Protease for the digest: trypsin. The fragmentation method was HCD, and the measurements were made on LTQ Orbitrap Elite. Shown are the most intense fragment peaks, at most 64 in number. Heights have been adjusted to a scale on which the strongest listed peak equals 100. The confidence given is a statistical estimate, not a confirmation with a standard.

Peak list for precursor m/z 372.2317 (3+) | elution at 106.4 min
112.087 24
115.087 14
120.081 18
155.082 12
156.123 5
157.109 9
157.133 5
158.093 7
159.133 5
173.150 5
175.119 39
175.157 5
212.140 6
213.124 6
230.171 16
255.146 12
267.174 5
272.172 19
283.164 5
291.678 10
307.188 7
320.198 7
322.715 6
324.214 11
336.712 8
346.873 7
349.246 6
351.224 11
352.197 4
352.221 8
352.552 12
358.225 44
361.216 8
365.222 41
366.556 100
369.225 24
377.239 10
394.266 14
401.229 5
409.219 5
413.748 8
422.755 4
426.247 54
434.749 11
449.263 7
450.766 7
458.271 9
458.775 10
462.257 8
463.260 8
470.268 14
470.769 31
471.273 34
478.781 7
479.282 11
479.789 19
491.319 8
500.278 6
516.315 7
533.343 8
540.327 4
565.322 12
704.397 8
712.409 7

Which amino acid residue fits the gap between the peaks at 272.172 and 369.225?
The separation is 97.053, consistent with proline (P) at residue mass 97.053.

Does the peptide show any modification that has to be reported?
Yes: a TMT 6/10/11-plex tag on the N-terminus.

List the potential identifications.
[TMT6plex]-FRRGPPR (99%)

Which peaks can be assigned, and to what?
112.087 R-NH3 immonium | 120.081 F immonium | 155.082 internal GP | 157.109 y1-H2O | 158.093 y1-NH3 | 175.119 y1 | 230.171 tag ion | 255.146 y2-NH3 | 267.174 b2++ | 272.172 y2 | 283.164 y5-NH3++ | 291.678 y5++ | 336.712 b3-NH3++ | 349.246 a1 | 352.197 y3-NH3 | 361.216 y6-NH3++ | 365.222 b4-NH3++ | 366.556 parent-NH3+++ | 369.225 y3 | 377.239 b1 | 409.219 y4-NH3 | 413.748 b5-NH3++ | 426.247 y4 | 516.315 b2-NH3 | 533.343 b2 | 565.322 y5-NH3